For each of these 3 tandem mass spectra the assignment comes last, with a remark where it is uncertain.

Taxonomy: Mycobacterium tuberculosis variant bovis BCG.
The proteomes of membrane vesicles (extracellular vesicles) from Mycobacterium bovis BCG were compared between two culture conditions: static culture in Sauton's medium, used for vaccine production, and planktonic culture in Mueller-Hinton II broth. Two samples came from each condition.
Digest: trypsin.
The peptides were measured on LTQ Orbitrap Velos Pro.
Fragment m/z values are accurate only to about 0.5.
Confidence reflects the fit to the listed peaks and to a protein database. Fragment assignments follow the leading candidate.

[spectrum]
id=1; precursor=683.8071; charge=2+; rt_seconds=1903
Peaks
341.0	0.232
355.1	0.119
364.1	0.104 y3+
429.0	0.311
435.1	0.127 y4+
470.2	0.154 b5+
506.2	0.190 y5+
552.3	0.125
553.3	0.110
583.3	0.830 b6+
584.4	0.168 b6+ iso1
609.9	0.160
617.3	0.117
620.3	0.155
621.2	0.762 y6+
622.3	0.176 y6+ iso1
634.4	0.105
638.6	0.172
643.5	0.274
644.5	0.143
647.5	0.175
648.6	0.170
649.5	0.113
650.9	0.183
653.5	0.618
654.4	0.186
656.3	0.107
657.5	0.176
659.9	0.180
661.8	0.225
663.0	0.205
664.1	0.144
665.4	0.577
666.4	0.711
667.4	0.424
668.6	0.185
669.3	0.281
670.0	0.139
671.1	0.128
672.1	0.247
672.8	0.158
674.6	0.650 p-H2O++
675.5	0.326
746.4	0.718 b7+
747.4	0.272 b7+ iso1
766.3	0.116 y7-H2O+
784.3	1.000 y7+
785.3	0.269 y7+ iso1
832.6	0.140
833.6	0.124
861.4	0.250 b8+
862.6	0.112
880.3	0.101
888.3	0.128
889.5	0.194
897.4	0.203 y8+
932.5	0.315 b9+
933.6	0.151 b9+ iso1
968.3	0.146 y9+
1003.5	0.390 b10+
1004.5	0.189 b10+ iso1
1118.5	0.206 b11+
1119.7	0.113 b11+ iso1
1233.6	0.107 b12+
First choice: VAVEALYDAADDD
Probability: 0.99
Cleavages seen: 9 of 12 | Order taken from the database: V1-E4

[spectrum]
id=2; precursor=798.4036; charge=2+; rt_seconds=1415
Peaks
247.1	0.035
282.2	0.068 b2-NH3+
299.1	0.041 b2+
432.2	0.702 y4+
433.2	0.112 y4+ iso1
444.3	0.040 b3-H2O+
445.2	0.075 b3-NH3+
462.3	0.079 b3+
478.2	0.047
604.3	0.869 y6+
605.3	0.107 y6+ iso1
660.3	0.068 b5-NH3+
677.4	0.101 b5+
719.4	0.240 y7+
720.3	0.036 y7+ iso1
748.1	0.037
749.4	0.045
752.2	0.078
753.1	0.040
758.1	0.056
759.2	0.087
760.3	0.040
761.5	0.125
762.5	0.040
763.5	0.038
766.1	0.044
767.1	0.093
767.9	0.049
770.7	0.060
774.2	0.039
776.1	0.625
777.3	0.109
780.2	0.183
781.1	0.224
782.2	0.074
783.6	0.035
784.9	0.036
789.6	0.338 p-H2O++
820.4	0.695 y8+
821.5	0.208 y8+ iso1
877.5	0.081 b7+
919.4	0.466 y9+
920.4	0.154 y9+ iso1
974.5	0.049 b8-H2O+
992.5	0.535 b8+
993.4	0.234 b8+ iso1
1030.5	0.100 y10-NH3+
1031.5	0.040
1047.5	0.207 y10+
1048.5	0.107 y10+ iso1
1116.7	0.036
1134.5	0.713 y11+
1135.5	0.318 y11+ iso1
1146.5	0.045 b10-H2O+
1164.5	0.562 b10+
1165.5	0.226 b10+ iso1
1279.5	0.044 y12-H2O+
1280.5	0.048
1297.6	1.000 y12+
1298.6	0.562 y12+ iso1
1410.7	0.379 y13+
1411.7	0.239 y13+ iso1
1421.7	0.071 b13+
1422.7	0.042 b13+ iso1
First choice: [Carbamidomethyl]-KLYSQVTDGDSGLR
Probability: 0.65
Not ruled out: K[Carbamidomethyl]LYSQVTDGDSGLR - 0.25
The peaks do not settle the modification site.

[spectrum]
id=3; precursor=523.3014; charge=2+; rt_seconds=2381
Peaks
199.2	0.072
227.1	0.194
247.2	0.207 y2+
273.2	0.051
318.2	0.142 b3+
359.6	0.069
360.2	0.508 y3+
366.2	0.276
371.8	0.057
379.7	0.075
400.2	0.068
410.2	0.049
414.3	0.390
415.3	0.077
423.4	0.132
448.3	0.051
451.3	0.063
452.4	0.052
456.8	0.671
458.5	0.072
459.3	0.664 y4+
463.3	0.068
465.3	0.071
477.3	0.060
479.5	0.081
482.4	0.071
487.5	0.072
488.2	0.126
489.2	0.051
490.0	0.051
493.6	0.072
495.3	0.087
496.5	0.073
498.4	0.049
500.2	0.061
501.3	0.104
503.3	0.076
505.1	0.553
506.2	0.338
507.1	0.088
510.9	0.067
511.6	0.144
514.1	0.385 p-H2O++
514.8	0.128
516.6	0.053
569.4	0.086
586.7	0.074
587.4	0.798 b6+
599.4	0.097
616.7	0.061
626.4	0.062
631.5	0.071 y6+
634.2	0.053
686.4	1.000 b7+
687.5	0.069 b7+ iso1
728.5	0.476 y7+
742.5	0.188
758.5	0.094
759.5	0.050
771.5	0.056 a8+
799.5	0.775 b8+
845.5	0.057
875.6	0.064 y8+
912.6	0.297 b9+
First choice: GIFPTAVIID
Probability: 0.99
Cleavages seen: 7 of 9 | Order taken from the database: G1-I2, T5-A6